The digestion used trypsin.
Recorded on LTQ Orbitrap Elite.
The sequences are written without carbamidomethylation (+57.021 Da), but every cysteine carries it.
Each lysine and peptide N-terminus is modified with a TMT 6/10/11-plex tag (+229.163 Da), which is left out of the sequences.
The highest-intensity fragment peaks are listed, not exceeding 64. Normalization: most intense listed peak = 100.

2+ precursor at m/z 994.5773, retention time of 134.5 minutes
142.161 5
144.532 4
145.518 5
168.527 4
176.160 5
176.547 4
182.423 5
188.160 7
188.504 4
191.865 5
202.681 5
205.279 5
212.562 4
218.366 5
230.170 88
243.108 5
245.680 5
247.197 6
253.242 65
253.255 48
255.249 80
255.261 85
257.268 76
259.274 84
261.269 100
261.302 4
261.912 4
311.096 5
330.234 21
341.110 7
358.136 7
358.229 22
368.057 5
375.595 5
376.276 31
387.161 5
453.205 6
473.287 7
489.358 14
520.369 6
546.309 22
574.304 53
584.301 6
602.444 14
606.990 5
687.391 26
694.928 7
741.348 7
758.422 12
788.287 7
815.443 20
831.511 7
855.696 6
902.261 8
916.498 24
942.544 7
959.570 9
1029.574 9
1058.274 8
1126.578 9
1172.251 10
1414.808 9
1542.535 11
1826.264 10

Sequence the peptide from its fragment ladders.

The 2+ precursor ion, m/z 994.5773, has neutral mass 1987.140 Da.

y series, C-terminal residue first, counted from water plus a proton (19.018):
y1 376.276: +357.258 = K(+229.16)
y2 489.358: +113.082 = L/I
y3 602.444: +113.086 = L/I
y5 831.511: +229.067 = perhaps D + N (order unknown)
y6 959.570: +128.059 = Q
Whole peptide (MH+) minus the last y ion: 1028.58 = a gap of unknown composition

b series read N-terminus first; origin at a proton (1.007):
b1 358.229: +357.222 = Q with the terminal +229.16
b3 574.304: +216.075 = perhaps D + T, or E + S (order unknown)
b4 687.391: +113.087 = L/I
b5 758.422: +71.031 = A
b6 815.443: +57.021 = G
b7 916.498: +101.055 = T
b8 1029.574: +113.076 = L/I

Reading, N- to C-terminus: Q[216.075 Da]LAGTLQ[229.067 Da]LLK (unresolved stretches are given as masses). Mass does not tell L from I, so L stands for either.

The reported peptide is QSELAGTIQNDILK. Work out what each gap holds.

Gap 216.075 -> SE (216.075)
Gap 229.067 -> ND (229.070)
Total: 1987.136 Da calculated, 1987.140 Da from the precursor.

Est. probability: 99%
Ions assigned: 230.170: cleaved tag, 330.234: a1, 358.136: int QND, 358.229: b1, 376.276: y1, 489.358: y2, 546.309: a3, 574.304: b3, 602.444: y3, 687.391: b4, 758.422: b5, 815.443: b6, 831.511: y5, 916.498: b7, 942.544: y6-NH3, 959.570: y6, 1029.574: b8